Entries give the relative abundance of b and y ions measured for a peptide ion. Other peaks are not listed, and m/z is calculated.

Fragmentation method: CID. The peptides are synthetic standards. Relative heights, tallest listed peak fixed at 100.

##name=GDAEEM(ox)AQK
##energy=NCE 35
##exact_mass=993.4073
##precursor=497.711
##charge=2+
       M/Z  Rel. Int.        ion
   147.113          9       y(1)
   173.056          8       b(2)
   244.093         28       b(3)
   247.126          2     y(4)^2
   275.171         16       y(2)
   346.208         26       y(3)
   373.135         30       b(4)
   376.168         10     y(6)^2
   411.687        100     y(7)^2
   469.200         67     y(8)^2
   493.244         38       y(4)
   502.178          1       b(5)
   622.286         83       y(5)
   649.213         19       b(6)
   720.250         26       b(7)
   751.329         46       y(6)
   822.366          8       y(7)
   848.309         49       b(8)
$$$$

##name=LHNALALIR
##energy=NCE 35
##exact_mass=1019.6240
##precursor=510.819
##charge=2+
       M/Z  Rel. Int.        ion
   175.119          2       y(1)
   251.150         51       b(2)
   288.203          2       y(2)
   293.208          1     y(5)^2
   365.193          8       b(3)
   367.221          1     b(7)^2
   401.287          4       y(3)
   423.763          1     b(8)^2
   436.230          7       b(4)
   454.277         53     y(8)^2
   472.324         11       y(4)
   549.314          6       b(5)
   585.408         13       y(5)
   620.352          3       b(6)
   656.445         20       y(6)
   733.436          3       b(7)
   770.488        100       y(7)
   846.520          3       b(8)
   907.547          1       y(8)
$$$$

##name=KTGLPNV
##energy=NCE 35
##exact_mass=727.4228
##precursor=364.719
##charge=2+
       M/Z  Rel. Int.        ion
   118.086         11       y(1)
   230.150          4       b(2)
   232.129          4       y(2)
   249.158          1     b(5)^2
   287.171          2       b(3)
   306.179         14     b(6)^2
   329.182         94       y(3)
   400.255        100       b(4)
   442.266          3       y(4)
   497.308          7       b(5)
   499.287          4       y(5)
   600.335          2       y(6)
   611.351         68       b(6)
$$$$

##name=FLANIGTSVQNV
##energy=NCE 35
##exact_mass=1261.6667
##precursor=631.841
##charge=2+
       M/Z  Rel. Int.        ion
   232.129         13       y(2)
   261.160         10       b(2)
   332.197         13       b(3)
   360.188         15       y(3)
   446.240         25       b(4)
   459.256          8       y(4)
   546.288         34       y(5)
   559.324         90       b(5)
   616.345          8       b(6)
   647.336          6       y(6)
   704.357        100       y(7)
   717.393         17       b(7)
   804.425          2       b(8)
   817.441         33       y(8)
   903.493         10       b(9)
   931.484         19       y(9)
  1002.521          3      y(10)
  1031.552         23      b(10)
  1115.605         66      y(11)
  1145.595          4      b(11)
$$$$

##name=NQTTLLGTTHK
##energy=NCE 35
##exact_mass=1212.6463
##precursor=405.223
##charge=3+
       M/Z  Rel. Int.        ion
   147.113          1       y(1)
   193.113          1     y(3)^2
   243.109         14       b(2)
   272.148          7     y(5)^2
   284.172          1       y(2)
   328.690          9     y(6)^2
   344.156          1       b(3)
   385.219          9       y(3)
   385.232          9     y(7)^2
   435.756         10     y(8)^2
   445.204          1       b(4)
   486.267        100       y(4)
   486.280        100     y(9)^2
   534.278          1    b(10)^2
   543.289         10       y(5)
   550.309          8    y(10)^2
   558.288          5       b(5)
   656.373          1       y(6)
   671.372          1       b(6)
   728.394          1       b(7)
   769.457          1       y(7)
   870.504          1       y(8)
$$$$

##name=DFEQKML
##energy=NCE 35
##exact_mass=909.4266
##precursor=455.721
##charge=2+
       M/Z  Rel. Int.        ion
   132.102         11       y(1)
   260.152          7     y(4)^2
   263.103         47       b(2)
   263.142         47       y(2)
   390.173         76     b(6)^2
   391.237         13       y(3)
   392.145         20       b(3)
   398.207         93     y(6)^2
   519.296         25       y(4)
   520.204         17       b(4)
   648.299        100       b(5)
   648.339        100       y(5)
   779.339         95       b(6)
   795.407          4       y(6)
$$$$

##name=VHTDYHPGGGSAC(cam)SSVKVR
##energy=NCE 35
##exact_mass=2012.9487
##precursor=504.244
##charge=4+
       M/Z  Rel. Int.        ion
   175.119          1       y(1)
   201.645          1     y(3)^2
   225.810          1     y(6)^3
   227.108          1     b(4)^2
   237.135         13       b(2)
   251.179          1     y(4)^2
   274.187          1       y(2)
   284.133          2     b(7)^3
   294.695          1     y(5)^2
   302.832          1     y(8)^3
   303.140          1     b(8)^3
   322.147          1     b(9)^3
   331.843          1     y(9)^3
   338.182          2       b(3)
   338.211          2     y(6)^2
   341.154          1    b(10)^3
   369.857          1    y(11)^3
   370.165          1    b(11)^3
   377.169          2     b(6)^2
   393.844          1    b(12)^3
   402.282          3       y(3)
   418.226          1     y(7)^2
   421.215        100    y(13)^3
   425.696          1     b(7)^2
   447.188          1    b(13)^3
   453.209         12       b(4)
   454.206          4     b(8)^2
   466.902          3    y(14)^3
   476.198          3    b(14)^3
   501.351          1       y(4)
   505.209          1    b(15)^3
   511.228          1    b(10)^2
   521.256         45    y(15)^3
   525.772          2    y(10)^2
   554.282          6    y(11)^2
   554.744          6    b(11)^2
   559.599          5    y(16)^3
   582.793         13    y(12)^2
   588.383          3       y(5)
   590.263          1    b(12)^2
   593.281         87    y(17)^3
   613.953          1    b(18)^3
   616.273          3       b(5)
   631.320         50    y(13)^2
   638.967          3    y(18)^3
   670.278          2    b(13)^2
   675.415          3       y(6)
   699.849          1    y(14)^2
   713.794          1    b(14)^2
   753.331         10       b(6)
   757.310          1    b(15)^2
   781.381          1    y(15)^2
   806.844          1    b(16)^2
   835.445          1       y(7)
   838.894          1    y(16)^2
   907.406          1       b(8)
   993.515          1       y(9)
  1107.557          1      y(11)
  1164.579          1      y(12)
$$$$

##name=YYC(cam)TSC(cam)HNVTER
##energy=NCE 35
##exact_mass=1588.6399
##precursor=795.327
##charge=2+
       M/Z  Rel. Int.        ion
   304.162          4       y(2)
   327.134         11       b(2)
   378.193          2     y(6)^2
   405.209         29       y(3)
   458.209          1     y(7)^2
   486.671          2     b(7)^2
   487.165         18       b(3)
   501.725          3     y(8)^2
   504.278         15       y(4)
   543.692          5     b(8)^2
   552.249          7     y(9)^2
   588.212          2       b(4)
   593.226          1     b(9)^2
   618.321         45       y(5)
   632.264        100    y(10)^2
   643.750          1    b(10)^2
   675.244          1       b(5)
   708.271          1    b(11)^2
   713.796         32    y(11)^2
   755.379         50       y(6)
   835.275          2       b(6)
   915.410         40       y(7)
   972.334         16       b(7)
  1002.442         60       y(8)
  1086.377         14       b(8)
  1103.490         56       y(9)
  1185.445         26       b(9)
  1263.521         29      y(10)
  1286.493          5      b(10)
  1415.536         10      b(11)
  1426.584          1      y(11)
$$$$

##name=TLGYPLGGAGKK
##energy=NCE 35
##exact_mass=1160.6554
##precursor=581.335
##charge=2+
       M/Z  Rel. Int.        ion
   215.139         12       b(2)
   259.158          1     y(6)^2
   272.160         14       b(3)
   275.208          1       y(2)
   332.229          1       y(3)
   364.227          9     y(8)^2
   403.266          1       y(4)
   435.224         11       b(4)
   445.758          3     y(9)^2
   460.288          2       y(5)
   474.269         39    y(10)^2
   508.282          1    b(11)^2
   517.309          7       y(6)
   530.811          5    y(11)^2
   532.277          2       b(5)
   630.393          3       y(7)
   645.361          1       b(6)
   702.382          1       b(7)
   727.446        100       y(8)
   759.404          1       b(8)
   830.441          1       b(9)
   887.462          1      b(10)
   890.509          4       y(9)
   947.531         41      y(10)
  1015.557          4      b(11)
  1060.615          1      y(11)
$$$$

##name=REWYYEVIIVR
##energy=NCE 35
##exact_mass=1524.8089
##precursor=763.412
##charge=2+
       M/Z  Rel. Int.        ion
   274.187          5       y(2)
   286.151         11       b(2)
   300.216          1     y(5)^2
   387.271         12       y(3)
   399.682          3     b(5)^2
   446.269          1     y(7)^2
   464.203          9     b(6)^2
   472.230          7       b(3)
   500.355         18       y(4)
   513.738         12     b(7)^2
   527.800          2     y(8)^2
   570.280          7     b(8)^2
   599.424         76       y(5)
   626.822          9     b(9)^2
   635.294         25       b(4)
   676.356         16    b(10)^2
   685.361          5    y(10)^2
   728.466         36       y(6)
   798.357         16       b(5)
   891.530         34       y(7)
   927.400         97       b(6)
  1026.468         92       b(7)
  1054.593         46       y(8)
  1139.552         86       b(8)
  1240.672         80       y(9)
  1252.636         65       b(9)
  1351.704        100      b(10)
  1369.715         65      y(10)
$$$$

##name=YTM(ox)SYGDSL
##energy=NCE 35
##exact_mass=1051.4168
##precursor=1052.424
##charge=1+
       M/Z  Rel. Int.        ion
   334.161          2       y(3)
   391.182          2       y(4)
   412.154          9       b(3)
   499.186         16       b(4)
   554.246         22       y(5)
   641.278         26       y(6)
   662.249         36       b(5)
   719.271         15       b(6)
   788.313         41       y(7)
   834.297        100       b(7)
   889.361          5       y(8)
   921.329         66       b(8)
$$$$

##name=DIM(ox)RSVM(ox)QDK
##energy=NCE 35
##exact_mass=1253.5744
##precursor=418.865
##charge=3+
       M/Z  Rel. Int.        ion
   147.113          1       y(1)
   229.118         10       b(2)
   262.140          1       y(2)
   266.631          1     b(4)^2
   269.121          3     y(4)^2
   310.147          2     b(5)^2
   318.655          1     y(5)^2
   359.681          6     b(6)^2
   362.171          1     y(6)^2
   376.154          2       b(3)
   390.198          2       y(3)
   433.199          1     b(7)^2
   440.221         14     y(7)^2
   497.228          1     b(8)^2
   513.739        100     y(8)^2
   532.255          1       b(4)
   537.234         25       y(4)
   554.742          2     b(9)^2
   570.281          1     y(9)^2
   619.287          2       b(5)
   636.302          2       y(5)
   718.355          1       b(6)
   723.334          1       y(6)
   865.391          1       b(7)
$$$$